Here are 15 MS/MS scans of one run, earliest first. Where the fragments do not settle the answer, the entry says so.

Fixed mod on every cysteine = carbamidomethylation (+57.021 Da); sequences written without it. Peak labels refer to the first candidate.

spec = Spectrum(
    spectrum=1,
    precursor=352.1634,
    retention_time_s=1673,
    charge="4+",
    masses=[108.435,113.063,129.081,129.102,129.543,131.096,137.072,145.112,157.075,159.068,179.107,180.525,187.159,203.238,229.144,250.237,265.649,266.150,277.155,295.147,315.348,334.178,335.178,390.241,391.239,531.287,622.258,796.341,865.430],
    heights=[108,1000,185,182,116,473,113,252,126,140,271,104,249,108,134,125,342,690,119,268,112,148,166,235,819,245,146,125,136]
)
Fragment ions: none
Possible identities: unassigned

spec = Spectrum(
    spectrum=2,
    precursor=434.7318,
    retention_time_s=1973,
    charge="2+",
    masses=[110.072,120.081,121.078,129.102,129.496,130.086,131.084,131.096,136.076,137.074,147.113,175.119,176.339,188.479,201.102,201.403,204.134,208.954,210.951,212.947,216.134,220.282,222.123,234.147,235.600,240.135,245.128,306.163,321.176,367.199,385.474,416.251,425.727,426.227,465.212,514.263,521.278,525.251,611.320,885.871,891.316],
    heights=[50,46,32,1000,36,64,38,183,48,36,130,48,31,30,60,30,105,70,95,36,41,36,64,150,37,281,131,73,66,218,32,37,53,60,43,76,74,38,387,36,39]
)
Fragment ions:
120.081 immonium F
129.102 y1-H2O
130.086 y1-NH3
136.076 immonium Y
147.113 y1
204.134 y2
240.135 b2-H2O
306.163 y5²⁺
367.199 y3
425.727 p-H2O²⁺
465.212 int PFYG
514.263 y4
611.320 y5
Possible identities:
1. EKPFYGK (prob. 95%)
Matched intensity: 61%; Stretches of unproven order: E1-K2

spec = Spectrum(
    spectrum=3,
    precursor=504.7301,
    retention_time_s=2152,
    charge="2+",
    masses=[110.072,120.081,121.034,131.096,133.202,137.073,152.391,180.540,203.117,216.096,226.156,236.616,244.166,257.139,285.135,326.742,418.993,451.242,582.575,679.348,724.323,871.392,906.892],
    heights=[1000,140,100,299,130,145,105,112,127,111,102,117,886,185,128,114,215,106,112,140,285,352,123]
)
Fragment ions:
110.072 immonium H
120.081 immonium F
257.139 a2
285.135 b2
724.323 y5
871.392 y6
Possible identities:
1. HFEEQYR (prob. 45%)

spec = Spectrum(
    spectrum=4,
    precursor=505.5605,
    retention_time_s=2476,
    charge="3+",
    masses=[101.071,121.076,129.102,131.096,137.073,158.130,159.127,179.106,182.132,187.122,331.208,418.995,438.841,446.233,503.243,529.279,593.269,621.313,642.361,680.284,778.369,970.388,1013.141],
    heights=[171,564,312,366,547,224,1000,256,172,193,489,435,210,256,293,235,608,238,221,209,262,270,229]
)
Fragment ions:
101.071 immonium Q
331.208 y3
446.233 y4
593.269 y5
642.361 y6-CH4SO
680.284 b6
Possible identities:
1. HNEGNQELM(ox)DGVR (prob. 90%)
Matched intensity: 25%; Stretches of unproven order: H1-Q6, E7-L8, G11-R13

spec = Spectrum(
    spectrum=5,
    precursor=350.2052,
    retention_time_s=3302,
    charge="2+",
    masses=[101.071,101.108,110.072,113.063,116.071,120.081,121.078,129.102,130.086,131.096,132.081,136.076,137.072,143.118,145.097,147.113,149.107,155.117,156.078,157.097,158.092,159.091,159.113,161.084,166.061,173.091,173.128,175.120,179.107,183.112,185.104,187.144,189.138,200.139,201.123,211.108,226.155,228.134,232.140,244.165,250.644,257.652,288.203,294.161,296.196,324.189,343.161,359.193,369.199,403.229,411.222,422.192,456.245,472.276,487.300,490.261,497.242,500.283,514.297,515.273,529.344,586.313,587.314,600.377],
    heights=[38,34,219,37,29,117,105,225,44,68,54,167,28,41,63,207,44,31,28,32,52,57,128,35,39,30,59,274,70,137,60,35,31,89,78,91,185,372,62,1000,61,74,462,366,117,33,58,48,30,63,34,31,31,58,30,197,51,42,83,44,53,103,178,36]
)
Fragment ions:
101.108 immonium K
129.102 y1-H2O
130.086 y1-NH3
147.113 y1
226.155 y2-H2O
228.134 int AVG
244.165 y2
343.161 int AVGD
359.193 y3
456.245 b5
515.273 y5
586.313 y6
Possible identities:
1. LAVGDPK (prob. 55%)
2. LGDGIPK (prob. 25%)
The evidence is split between these peptides.

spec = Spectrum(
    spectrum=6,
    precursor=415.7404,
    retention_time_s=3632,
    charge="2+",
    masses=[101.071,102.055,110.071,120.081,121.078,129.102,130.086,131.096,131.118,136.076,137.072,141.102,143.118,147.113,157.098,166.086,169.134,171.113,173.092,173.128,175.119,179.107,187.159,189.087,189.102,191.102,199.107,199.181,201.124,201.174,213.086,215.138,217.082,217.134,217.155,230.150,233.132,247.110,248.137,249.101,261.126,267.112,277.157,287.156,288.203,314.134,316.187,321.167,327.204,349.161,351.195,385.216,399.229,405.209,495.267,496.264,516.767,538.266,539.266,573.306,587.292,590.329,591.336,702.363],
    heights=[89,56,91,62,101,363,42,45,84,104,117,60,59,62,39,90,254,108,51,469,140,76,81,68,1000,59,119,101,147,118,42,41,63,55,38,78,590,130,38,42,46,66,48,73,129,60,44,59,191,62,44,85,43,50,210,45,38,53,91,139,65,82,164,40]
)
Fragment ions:
171.113 a2
175.119 y1
199.107 b2
288.203 y2
399.229 b4
Possible identities:
1. TPISGSIR (prob. 45%)

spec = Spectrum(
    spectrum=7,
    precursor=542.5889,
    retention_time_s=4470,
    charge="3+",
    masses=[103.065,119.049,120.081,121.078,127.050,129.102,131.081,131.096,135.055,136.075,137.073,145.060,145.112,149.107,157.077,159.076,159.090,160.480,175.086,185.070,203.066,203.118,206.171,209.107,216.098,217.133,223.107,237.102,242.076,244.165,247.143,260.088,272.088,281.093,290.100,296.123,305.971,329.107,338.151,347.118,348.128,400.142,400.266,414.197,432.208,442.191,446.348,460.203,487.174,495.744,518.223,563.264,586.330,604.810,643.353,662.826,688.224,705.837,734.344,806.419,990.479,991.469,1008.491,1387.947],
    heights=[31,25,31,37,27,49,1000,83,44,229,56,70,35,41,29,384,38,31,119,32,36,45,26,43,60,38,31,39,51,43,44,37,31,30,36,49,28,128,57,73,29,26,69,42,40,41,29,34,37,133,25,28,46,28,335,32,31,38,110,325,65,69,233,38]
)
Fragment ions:
129.102 y1-H2O
136.075 immonium Y
159.090 immonium W
242.076 int GSD-H2O
244.165 y2
260.088 int GSD
272.088 int SDS-H2O
290.100 int SDS
347.118 int SGSD
400.266 y3
586.330 y5
643.353 y6
806.419 y7
Possible identities:
1. SSGSDSIWYGADRPK (prob. 75%)

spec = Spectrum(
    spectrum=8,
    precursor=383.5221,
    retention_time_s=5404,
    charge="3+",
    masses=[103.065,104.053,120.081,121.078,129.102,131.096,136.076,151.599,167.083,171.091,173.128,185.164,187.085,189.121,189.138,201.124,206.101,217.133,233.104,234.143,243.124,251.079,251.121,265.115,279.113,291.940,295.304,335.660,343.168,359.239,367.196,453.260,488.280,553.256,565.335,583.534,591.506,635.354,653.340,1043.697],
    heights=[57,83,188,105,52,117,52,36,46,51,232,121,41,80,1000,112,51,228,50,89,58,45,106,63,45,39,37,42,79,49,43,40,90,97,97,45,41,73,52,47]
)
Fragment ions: none
Possible identities: no reliable match

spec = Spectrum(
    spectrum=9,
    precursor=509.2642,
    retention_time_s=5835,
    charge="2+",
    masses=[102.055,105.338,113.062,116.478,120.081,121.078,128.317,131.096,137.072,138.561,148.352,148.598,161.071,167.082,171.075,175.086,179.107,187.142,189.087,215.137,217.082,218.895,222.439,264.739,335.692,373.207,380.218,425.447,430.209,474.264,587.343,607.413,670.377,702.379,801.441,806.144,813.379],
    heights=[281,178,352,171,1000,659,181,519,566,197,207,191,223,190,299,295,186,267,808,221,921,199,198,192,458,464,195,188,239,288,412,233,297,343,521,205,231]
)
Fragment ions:
102.055 immonium E
189.087 a2
217.082 b2
474.264 y4
587.343 y5
702.379 y6
801.441 y7
Possible identities:
1. SEVDLIEGR (prob. 85%)
Matched intensity: 28%; Stretches of unproven order: S1-E2, I6-R9

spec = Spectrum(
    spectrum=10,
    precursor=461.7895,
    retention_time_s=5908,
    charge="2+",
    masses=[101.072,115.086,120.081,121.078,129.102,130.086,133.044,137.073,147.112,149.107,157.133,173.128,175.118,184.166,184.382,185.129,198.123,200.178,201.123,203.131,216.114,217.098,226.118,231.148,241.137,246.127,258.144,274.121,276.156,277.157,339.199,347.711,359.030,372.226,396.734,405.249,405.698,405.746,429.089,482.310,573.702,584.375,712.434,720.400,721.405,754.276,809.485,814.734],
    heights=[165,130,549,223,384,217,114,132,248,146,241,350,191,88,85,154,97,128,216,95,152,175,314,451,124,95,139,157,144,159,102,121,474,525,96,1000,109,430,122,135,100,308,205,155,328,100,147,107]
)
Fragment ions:
101.072 immonium Q
129.102 y1-H2O
130.086 y1-NH3
147.112 y1
201.123 y2-NH3
226.118 int PGA
258.144 y3-NH3
339.199 b3
372.226 y4
396.734 y8-NH3²⁺
405.249 y8²⁺
584.375 y6
712.434 y7
809.485 y8
Possible identities:
1. IPQLVPGAK (prob. 85%)
Matched intensity: 39%; Stretches of unproven order: L4-V5, P6-A8

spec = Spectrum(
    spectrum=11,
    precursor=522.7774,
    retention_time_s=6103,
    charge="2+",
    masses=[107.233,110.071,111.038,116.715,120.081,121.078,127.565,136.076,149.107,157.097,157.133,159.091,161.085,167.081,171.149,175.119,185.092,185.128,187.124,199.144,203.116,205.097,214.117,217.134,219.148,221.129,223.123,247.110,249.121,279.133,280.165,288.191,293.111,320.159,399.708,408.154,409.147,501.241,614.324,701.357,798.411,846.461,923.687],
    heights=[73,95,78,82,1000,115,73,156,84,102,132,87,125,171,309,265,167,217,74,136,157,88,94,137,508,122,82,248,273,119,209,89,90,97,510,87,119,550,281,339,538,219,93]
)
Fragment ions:
120.081 immonium F
157.097 int PS-CO
167.081 int PS-H2O
175.119 y1
185.092 int PS
219.148 a2
399.708 y7²⁺
501.241 y4
614.324 y5
701.357 y6
798.411 y7
Possible identities:
1. FVPSLPNDR (prob. 95%)
Matched intensity: 52%; Stretches of unproven order: F1-V2, P6-D8

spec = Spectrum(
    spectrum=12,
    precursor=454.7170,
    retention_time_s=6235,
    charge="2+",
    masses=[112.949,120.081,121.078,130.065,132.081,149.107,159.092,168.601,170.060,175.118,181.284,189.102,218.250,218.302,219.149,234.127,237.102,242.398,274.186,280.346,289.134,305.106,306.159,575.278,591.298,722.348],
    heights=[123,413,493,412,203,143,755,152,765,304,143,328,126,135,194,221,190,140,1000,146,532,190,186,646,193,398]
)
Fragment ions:
120.081 immonium F
159.092 immonium W
175.118 y1
274.186 y2
306.159 a2
575.278 y5
722.348 y6
Possible identities:
1. WFGEDVR (prob. 80%)

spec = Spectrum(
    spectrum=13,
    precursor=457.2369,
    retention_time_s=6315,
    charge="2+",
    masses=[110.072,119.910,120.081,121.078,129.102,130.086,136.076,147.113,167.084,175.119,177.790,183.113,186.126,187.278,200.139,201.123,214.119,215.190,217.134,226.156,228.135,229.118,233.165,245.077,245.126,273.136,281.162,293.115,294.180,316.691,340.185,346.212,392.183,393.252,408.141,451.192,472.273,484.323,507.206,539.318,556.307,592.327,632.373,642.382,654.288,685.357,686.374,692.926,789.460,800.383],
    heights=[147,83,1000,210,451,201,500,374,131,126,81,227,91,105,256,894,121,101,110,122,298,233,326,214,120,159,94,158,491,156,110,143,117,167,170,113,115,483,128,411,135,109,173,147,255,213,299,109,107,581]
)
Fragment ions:
120.081 immonium F
129.102 y1-H2O
130.086 y1-NH3
136.076 immonium Y
147.113 y1
201.123 a2
229.118 b2
245.077 int DE
293.115 int EY
294.180 y2
392.183 y6-NH3²⁺
393.252 y3
408.141 int DEY
507.206 int DEYV
556.307 y4
685.357 y5
800.383 y6
Possible identities:
1. LDEYVFK (prob. 95%)
Matched intensity: 52%; Stretches of unproven order: none

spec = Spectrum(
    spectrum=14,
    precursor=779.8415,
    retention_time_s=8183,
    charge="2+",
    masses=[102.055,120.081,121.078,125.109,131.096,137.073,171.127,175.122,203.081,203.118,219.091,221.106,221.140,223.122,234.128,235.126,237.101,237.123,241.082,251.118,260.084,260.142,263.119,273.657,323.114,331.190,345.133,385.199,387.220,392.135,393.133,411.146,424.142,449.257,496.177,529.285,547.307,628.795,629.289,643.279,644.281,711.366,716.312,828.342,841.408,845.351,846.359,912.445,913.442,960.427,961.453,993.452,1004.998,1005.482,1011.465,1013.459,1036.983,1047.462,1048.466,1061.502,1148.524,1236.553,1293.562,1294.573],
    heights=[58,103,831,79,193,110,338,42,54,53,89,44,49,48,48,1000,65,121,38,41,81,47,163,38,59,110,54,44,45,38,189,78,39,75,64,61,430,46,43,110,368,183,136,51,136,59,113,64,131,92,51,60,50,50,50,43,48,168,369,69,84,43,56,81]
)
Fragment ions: none
Possible identities: unassigned

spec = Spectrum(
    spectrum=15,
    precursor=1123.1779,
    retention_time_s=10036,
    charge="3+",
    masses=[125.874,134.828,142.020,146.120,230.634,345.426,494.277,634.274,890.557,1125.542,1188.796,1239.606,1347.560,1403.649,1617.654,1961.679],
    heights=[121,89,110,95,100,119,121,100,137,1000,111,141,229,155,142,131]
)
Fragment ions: none
Possible identities: unknown

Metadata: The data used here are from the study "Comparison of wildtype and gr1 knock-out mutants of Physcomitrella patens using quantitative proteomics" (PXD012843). Organism: Physcomitrium patens. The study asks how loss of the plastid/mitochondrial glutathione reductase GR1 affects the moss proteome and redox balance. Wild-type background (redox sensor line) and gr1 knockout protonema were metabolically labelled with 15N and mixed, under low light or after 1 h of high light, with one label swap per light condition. Experimental condition: material: protonema; treatment: low light; mixed genotypes: wild type background (plastid roGFP2 sensor line) and gr1 knockout. Peptides were generated by digestion with trypsin. Mass spectrometer: Q Exactive. Fragmentation method: HCD.